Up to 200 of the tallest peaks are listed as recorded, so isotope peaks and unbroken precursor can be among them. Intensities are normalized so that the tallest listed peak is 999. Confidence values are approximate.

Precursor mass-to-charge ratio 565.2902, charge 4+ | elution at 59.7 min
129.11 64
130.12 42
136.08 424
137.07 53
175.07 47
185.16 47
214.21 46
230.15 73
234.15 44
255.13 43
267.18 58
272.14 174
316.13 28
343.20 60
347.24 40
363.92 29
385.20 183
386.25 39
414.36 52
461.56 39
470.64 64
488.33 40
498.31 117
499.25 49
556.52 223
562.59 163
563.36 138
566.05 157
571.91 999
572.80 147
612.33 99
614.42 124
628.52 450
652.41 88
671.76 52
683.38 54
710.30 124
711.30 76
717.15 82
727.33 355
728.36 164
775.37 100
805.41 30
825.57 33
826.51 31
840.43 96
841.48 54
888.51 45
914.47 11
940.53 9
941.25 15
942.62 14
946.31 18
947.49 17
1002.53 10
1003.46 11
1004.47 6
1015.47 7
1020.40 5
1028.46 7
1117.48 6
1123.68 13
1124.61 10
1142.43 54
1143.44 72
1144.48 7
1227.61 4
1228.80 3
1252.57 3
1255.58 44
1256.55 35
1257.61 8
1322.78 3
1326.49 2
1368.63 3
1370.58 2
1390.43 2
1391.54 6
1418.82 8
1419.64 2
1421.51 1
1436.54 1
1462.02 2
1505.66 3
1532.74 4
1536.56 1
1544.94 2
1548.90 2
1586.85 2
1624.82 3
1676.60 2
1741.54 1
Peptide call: ESRDHTTLSDIYLN[Deamidated]NIIPR
Reliability: 80%
Other candidates: ESRDHTTLSDIYLNN[Deamidated]IIPR (confidence 5%)
Source protein: SLIT-ROBO Rho GTPase-activating protein 2 (Srgap2, Q91Z67) | Position in protein: 109-127 | Protein's organism: Mus musculus | Neutral mass: 2257.132 Da
Identified fragments, assuming the first:
m/z 571.91: b10++
m/z 628.52: b11++
m/z 136.08: immonium Y
m/z 727.33: y6
m/z 385.20: y3
m/z 272.14: y2
m/z 728.36: y6 isotope
m/z 562.59: b10-H2O++
m/z 498.31: y4
m/z 612.33: y5
m/z 840.43: y7
m/z 470.64: b8++
m/z 1142.43: b10
m/z 841.48: y7 isotope
m/z 414.36: b7++
m/z 499.25: y4 isotope
m/z 175.07: y1
m/z 1255.58: b11
m/z 255.13: y2-NH3
m/z 488.33: b4
m/z 386.25: y3 isotope
m/z 1256.55: b11 isotope
m/z 1532.74: y13

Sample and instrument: This one is from Mus musculus. Sample details: strain: Swiss; material: brain synaptic membrane fraction; time: postnatal day 15; extract: co-immunoprecipitation, on-bead tryptic digest. Digestion was done with trypsin. Fragmentation was carried out by HCD, with Orbitrap Fusion as the instrument. Fragment masses are of low resolution, good to about 0.5 m/z.